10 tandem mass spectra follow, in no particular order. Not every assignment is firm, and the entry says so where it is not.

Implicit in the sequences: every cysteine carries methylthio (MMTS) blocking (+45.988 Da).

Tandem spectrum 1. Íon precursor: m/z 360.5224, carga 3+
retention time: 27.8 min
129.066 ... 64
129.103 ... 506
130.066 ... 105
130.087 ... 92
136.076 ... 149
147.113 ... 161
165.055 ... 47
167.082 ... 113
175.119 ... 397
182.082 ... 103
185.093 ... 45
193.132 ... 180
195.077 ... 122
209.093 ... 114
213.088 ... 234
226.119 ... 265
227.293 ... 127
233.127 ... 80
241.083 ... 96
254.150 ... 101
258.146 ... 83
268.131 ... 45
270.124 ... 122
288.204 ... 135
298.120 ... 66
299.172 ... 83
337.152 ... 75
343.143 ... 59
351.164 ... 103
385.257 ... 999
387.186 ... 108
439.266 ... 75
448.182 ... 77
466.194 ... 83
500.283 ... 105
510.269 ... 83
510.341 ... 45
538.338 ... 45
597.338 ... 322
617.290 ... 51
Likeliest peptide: [Glu->pyro-Glu]-EENKPDPLR - moderate, 70%
Fragment assignments:
129.066 ... 64 ?
129.103 ... 506 ?
130.066 ... 105 ?
130.087 ... 92 ?
136.076 ... 149 ?
147.113 ... 161 ?
165.055 ... 47 ?
167.082 ... 113 ?
175.119 ... 397 y1
182.082 ... 103 ?
185.093 ... 45 ?
193.132 ... 180 y3²⁺
195.077 ... 122 ?
209.093 ... 114 ?
213.088 ... 234 a2
226.119 ... 265 ?
227.293 ... 127 ?
233.127 ... 80 ?
241.083 ... 96 b2
254.150 ... 101 ?
258.146 ... 83 ?
268.131 ... 45 ?
270.124 ... 122 ?
288.204 ... 135 y2
298.120 ... 66 ?
299.172 ... 83 y5²⁺
337.152 ... 75 ?
343.143 ... 59 ?
351.164 ... 103 ?
385.257 ... 999 y3
387.186 ... 108 ?
439.266 ... 75 ?
448.182 ... 77 ?
466.194 ... 83 b4-NH3
500.283 ... 105 y4
510.269 ... 83 ?
510.341 ... 45 ?
538.338 ... 45 ?
597.338 ... 322 y5
617.290 ... 51 ?

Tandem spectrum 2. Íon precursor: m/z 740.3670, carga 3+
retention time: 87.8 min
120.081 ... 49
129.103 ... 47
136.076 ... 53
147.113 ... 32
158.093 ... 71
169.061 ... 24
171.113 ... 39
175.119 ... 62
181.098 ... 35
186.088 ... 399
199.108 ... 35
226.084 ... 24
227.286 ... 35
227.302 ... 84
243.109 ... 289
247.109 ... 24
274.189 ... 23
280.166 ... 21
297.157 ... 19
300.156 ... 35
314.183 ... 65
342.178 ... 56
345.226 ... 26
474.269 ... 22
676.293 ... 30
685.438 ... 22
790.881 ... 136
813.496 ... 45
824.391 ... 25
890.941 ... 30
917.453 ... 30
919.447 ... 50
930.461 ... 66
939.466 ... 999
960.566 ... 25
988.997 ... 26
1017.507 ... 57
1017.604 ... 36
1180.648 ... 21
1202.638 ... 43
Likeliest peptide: NAGVPTVPGSDGLLQSTEEAVR with a sodium ion in place of a proton (+21.982 Da) (unlocalised) - strong, 90%
Fragment assignments:
120.081 ... 49 ?
129.103 ... 47 ?
136.076 ... 53 ?
147.113 ... 32 ?
158.093 ... 71 a2
169.061 ... 24 b2-NH3
171.113 ... 39 internal GL
175.119 ... 62 y1
181.098 ... 35 internal PT-H2O
186.088 ... 399 b2
199.108 ... 35 internal PT
226.084 ... 24 b3-NH3
227.286 ... 35 ?
227.302 ... 84 ?
243.109 ... 289 b3
247.109 ... 24 ?
274.189 ... 23 y2
280.166 ... 21 ?
297.157 ... 19 ?
300.156 ... 35 internal EAV
314.183 ... 65 a4
342.178 ... 56 b4
345.226 ... 26 y3
474.269 ... 22 y4
676.293 ... 30 ?
685.438 ... 22 ?
790.881 ... 136 y15²⁺
813.496 ... 45 ?
824.391 ... 25 ?
890.941 ... 30 y17²⁺
917.453 ... 30 ?
919.447 ... 50 y8
930.461 ... 66 y18-H2O²⁺
939.466 ... 999 y18²⁺
960.566 ... 25 ?
988.997 ... 26 y19²⁺
1017.507 ... 57 y20²⁺
1017.604 ... 36 ?
1180.648 ... 21 ?
1202.638 ... 43 y11

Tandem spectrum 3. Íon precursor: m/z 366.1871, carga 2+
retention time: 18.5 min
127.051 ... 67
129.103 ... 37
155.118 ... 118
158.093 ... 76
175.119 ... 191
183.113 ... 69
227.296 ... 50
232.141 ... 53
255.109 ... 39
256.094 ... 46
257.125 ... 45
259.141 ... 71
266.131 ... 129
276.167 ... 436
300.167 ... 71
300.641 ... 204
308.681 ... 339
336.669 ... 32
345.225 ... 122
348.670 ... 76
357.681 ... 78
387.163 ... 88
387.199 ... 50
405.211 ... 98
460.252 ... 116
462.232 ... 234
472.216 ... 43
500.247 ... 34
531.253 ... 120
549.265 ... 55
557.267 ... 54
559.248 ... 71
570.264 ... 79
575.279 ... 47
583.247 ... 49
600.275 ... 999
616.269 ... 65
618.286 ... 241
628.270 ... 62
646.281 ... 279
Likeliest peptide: no peptide assigned

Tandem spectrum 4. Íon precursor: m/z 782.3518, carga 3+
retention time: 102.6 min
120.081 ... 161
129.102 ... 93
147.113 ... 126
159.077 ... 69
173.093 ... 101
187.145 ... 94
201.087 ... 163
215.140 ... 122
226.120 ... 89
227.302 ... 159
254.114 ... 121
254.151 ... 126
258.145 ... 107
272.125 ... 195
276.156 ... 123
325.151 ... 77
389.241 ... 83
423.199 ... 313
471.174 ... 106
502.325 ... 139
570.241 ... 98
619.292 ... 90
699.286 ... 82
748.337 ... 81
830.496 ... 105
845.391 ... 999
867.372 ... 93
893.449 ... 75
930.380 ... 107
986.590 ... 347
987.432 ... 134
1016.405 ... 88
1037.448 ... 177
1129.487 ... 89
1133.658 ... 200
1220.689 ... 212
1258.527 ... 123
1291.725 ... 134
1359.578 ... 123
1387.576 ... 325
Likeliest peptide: none found

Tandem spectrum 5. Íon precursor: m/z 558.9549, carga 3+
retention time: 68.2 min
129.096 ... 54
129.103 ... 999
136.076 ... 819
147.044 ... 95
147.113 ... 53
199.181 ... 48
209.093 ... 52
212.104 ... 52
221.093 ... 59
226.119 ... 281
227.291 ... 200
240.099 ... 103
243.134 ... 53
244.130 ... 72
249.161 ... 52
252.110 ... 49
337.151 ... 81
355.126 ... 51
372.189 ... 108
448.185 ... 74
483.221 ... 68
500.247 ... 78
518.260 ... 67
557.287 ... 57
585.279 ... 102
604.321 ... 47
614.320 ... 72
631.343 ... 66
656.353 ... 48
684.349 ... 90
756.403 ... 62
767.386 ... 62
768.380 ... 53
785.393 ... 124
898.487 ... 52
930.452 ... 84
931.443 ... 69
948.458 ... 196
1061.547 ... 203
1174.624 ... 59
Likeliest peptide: YGLNHVTYLIEQN[Ammonia-loss]K - moderate, 65%; else YGLNHVTYLIEQ[Ammonia-loss]NK - very weak, 5%
Fragment assignments for the leading candidate:
129.096 ... 54 ?
129.103 ... 999 y1-H2O
136.076 ... 819 Imm-Y
147.044 ... 95 ?
147.113 ... 53 y1
199.181 ... 48 ?
209.093 ... 52 ?
212.104 ... 52 ?
221.093 ... 59 b2
226.119 ... 281 y2-H2O
227.291 ... 200 ?
240.099 ... 103 ?
243.134 ... 53 internal IE
244.130 ... 72 y2
249.161 ... 52 ?
252.110 ... 49 internal NH
337.151 ... 81 ?
355.126 ... 51 internal EQN[Ammonia-loss]
372.189 ... 108 y3
448.185 ... 74 ?
483.221 ... 68 y4-H2O
500.247 ... 78 ?
518.260 ... 67 ?
557.287 ... 57 a5
585.279 ... 102 b5
604.321 ... 47 ?
614.320 ... 72 y5
631.343 ... 66 ?
656.353 ... 48 a6
684.349 ... 90 b6
756.403 ... 62 y13²⁺
767.386 ... 62 b7-H2O
768.380 ... 53 ?
785.393 ... 124 b7
898.487 ... 52 ?
930.452 ... 84 b8-H2O
931.443 ... 69 b8-NH3
948.458 ... 196 b8
1061.547 ... 203 b9
1174.624 ... 59 b10

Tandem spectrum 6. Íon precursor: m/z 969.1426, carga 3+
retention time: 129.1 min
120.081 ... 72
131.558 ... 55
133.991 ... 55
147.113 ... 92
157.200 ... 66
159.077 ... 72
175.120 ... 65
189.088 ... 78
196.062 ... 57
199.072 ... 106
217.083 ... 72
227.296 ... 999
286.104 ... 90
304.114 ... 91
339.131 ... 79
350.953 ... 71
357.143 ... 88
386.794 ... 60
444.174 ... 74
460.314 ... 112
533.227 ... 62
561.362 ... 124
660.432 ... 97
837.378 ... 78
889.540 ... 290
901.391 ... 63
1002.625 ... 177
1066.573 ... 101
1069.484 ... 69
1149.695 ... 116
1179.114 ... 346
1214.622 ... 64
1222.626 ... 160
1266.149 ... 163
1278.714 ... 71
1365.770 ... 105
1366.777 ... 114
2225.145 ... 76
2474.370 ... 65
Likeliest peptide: ESSASSPELATEESISEFLTQVTTLVK, carrying a sodium ion in place of a proton (+21.982 Da) at an undetermined site - strong, 90%
Fragment assignments:
120.081 ... 72 Imm-F
131.558 ... 55 ?
133.991 ... 55 ?
147.113 ... 92 y1
157.200 ... 66 ?
159.077 ... 72 internal SA
175.120 ... 65 ?
189.088 ... 78 a2
196.062 ... 57 ?
199.072 ... 106 b2-H2O
217.083 ... 72 b2
227.296 ... 999 ?
286.104 ... 90 b3-H2O
304.114 ... 91 b3
339.131 ... 79 ?
350.953 ... 71 ?
357.143 ... 88 b4-H2O
386.794 ... 60 ?
444.174 ... 74 b5-H2O
460.314 ... 112 y4
533.227 ... 62 ?
561.362 ... 124 y5
660.432 ... 97 y6
837.378 ... 78 ?
889.540 ... 290 y8
901.391 ... 63 ?
1002.625 ... 177 y9
1066.573 ... 101 ?
1069.484 ... 69 ?
1149.695 ... 116 y10
1179.114 ... 346 y21²⁺
1214.622 ... 64 ?
1222.626 ... 160 y22²⁺
1266.149 ... 163 y23²⁺
1278.714 ... 71 ?
1365.770 ... 105 y12
1366.777 ... 114 y12 M+1
2225.145 ... 76 ?
2474.370 ... 65 ?

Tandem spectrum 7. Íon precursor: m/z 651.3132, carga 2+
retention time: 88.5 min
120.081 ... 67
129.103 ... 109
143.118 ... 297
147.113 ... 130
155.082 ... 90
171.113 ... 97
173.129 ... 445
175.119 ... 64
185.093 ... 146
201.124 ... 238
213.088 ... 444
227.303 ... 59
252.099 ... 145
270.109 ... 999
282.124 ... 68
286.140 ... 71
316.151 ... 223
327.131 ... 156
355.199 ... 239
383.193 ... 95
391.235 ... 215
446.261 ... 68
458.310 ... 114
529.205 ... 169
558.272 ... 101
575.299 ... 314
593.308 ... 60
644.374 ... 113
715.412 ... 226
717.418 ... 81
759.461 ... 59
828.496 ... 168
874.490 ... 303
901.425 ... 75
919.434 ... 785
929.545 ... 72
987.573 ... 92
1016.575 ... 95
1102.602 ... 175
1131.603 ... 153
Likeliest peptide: DPGIPNDW[Oxidation]PFK - moderate, 75%
Fragment assignments:
120.081 ... 67 Imm-F
129.103 ... 109 y1-H2O
143.118 ... 297 internal GI-CO
147.113 ... 130 y1
155.082 ... 90 internal PG
171.113 ... 97 internal GI
173.129 ... 445 ?
175.119 ... 64 ?
185.093 ... 146 a2
201.124 ... 238 ?
213.088 ... 444 b2
227.303 ... 59 ?
252.099 ... 145 b3-H2O
270.109 ... 999 b3
282.124 ... 68 ?
286.140 ... 71 ?
316.151 ... 223 ?
327.131 ... 156 internal PND
355.199 ... 239 a4
383.193 ... 95 b4
391.235 ... 215 y3
446.261 ... 68 ?
458.310 ... 114 ?
529.205 ... 169 internal PNDW[Oxidation]
558.272 ... 101 ?
575.299 ... 314 y4-H2O
593.308 ... 60 y4
644.374 ... 113 ?
715.412 ... 226 ?
717.418 ... 81 ?
759.461 ... 59 ?
828.496 ... 168 ?
874.490 ... 303 ?
901.425 ... 75 y7-H2O
919.434 ... 785 y7
929.545 ... 72 ?
987.573 ... 92 ?
1016.575 ... 95 ?
1102.602 ... 175 ?
1131.603 ... 153 ?

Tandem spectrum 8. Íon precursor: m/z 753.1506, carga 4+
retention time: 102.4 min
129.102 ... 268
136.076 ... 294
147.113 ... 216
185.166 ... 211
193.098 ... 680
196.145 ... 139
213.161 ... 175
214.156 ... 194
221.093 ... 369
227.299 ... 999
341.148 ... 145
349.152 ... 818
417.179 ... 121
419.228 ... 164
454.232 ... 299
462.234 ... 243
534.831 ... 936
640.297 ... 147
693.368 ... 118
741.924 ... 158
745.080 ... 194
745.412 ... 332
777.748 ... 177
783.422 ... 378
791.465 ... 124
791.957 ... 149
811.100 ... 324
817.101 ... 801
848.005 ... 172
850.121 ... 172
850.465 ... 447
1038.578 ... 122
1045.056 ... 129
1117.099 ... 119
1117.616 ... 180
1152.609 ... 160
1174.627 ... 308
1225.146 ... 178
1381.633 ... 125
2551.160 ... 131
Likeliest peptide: GYQIVTN[Deamidated]GTENHLVLWDLRPLGLTGNK - weak, 55%; else GYQIVTNGTEN[Deamidated]HLVLWDLRPLGLTGNK - very weak, 30%
Fragment assignments for the leading candidate:
129.102 ... 268 y1-H2O
136.076 ... 294 Imm-Y
147.113 ... 216 y1
185.166 ... 211 internal IV-CO
193.098 ... 680 a2
196.145 ... 139 ?
213.161 ... 175 internal IV
214.156 ... 194 ?
221.093 ... 369 b2
227.299 ... 999 ?
341.148 ... 145 ?
349.152 ... 818 b3
417.179 ... 121 ?
419.228 ... 164 y4
454.232 ... 299 ?
462.234 ... 243 b4
534.831 ... 936 y10²⁺
640.297 ... 147 ?
693.368 ... 118 ?
741.924 ... 158 y13²⁺
745.080 ... 194 y20³⁺
745.412 ... 332 y20³⁺ M+1
777.748 ... 177 ?
783.422 ... 378 y21³⁺
791.465 ... 124 y14²⁺
791.957 ... 149 ?
811.100 ... 324 ?
817.101 ... 801 y22³⁺
848.005 ... 172 y15²⁺
850.121 ... 172 y23³⁺
850.465 ... 447 ?
1038.578 ... 122 ?
1045.056 ... 129 ?
1117.099 ... 119 y20²⁺
1117.616 ... 180 ?
1152.609 ... 160 ?
1174.627 ... 308 y21²⁺
1225.146 ... 178 y22²⁺
1381.633 ... 125 ?
2551.160 ... 131 ?

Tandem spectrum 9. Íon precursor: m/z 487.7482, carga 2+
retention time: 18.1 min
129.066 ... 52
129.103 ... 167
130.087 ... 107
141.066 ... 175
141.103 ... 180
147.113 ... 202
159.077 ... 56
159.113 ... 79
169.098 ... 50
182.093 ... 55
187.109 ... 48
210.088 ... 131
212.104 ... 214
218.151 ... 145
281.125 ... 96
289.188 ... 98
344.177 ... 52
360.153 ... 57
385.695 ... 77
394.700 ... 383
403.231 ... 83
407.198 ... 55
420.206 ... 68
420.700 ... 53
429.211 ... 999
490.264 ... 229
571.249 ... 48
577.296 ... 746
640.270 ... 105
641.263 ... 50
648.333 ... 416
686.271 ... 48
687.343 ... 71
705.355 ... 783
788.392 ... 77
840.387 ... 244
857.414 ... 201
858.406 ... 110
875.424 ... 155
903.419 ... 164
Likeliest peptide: VST[Dehydrated]GASSNAAK - strong, 90%
Formula: C39H67N13O16
Monoisotopic mass: 973.4829 Da
Fragment assignments:
129.066 ... 52 internal GA
129.103 ... 167 y1-H2O
130.087 ... 107 y1-NH3
141.066 ... 175 internal T[Dehydrated]G
141.103 ... 180 ?
147.113 ... 202 y1
159.077 ... 56 internal AS
159.113 ... 79 a2
169.098 ... 50 b2-H2O
182.093 ... 55 ?
187.109 ... 48 b2
210.088 ... 131 ?
212.104 ... 214 internal T[Dehydrated]GA
218.151 ... 145 y2
281.125 ... 96 ?
289.188 ... 98 y3
344.177 ... 52 y8-H2O²⁺
360.153 ... 57 internal ASSN
385.695 ... 77 y9-H2O²⁺
394.700 ... 383 y9²⁺
403.231 ... 83 y4
407.198 ... 55 ?
420.206 ... 68 ?
420.700 ... 53 ?
429.211 ... 999 y10-H2O²⁺
490.264 ... 229 y5
571.249 ... 48 ?
577.296 ... 746 y6
640.270 ... 105 ?
641.263 ... 50 ?
648.333 ... 416 y7
686.271 ... 48 ?
687.343 ... 71 y8-H2O
705.355 ... 783 y8
788.392 ... 77 y9
840.387 ... 244 ?
857.414 ... 201 y10-H2O
858.406 ... 110 ?
875.424 ... 155 y10
903.419 ... 164 ?

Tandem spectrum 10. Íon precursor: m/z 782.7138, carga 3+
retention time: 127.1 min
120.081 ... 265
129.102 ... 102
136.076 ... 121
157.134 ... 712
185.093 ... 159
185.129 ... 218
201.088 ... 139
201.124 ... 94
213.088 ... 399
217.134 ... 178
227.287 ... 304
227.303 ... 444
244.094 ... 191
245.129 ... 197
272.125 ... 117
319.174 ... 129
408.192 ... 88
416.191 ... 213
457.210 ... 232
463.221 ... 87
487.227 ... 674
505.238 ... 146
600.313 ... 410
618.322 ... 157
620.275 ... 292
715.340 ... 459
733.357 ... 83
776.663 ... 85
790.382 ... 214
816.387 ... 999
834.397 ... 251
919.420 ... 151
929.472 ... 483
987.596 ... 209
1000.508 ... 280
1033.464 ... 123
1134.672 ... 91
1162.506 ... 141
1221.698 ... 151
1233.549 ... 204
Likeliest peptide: unassigned

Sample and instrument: The sample originates from Arabidopsis thaliana. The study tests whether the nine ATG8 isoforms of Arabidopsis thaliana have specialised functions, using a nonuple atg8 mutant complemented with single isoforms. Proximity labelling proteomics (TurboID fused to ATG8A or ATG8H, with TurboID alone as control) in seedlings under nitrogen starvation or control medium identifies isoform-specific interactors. Sample details: strain: Col-0; material: seedlings, 7-day-old; extract: streptavidin pull-down of biotinylated proteins, on-bead trypsin digest. Protein cleavage by trypsin. Peptides were fragmented with HCD and the spectra were recorded on Orbitrap Exploris 480.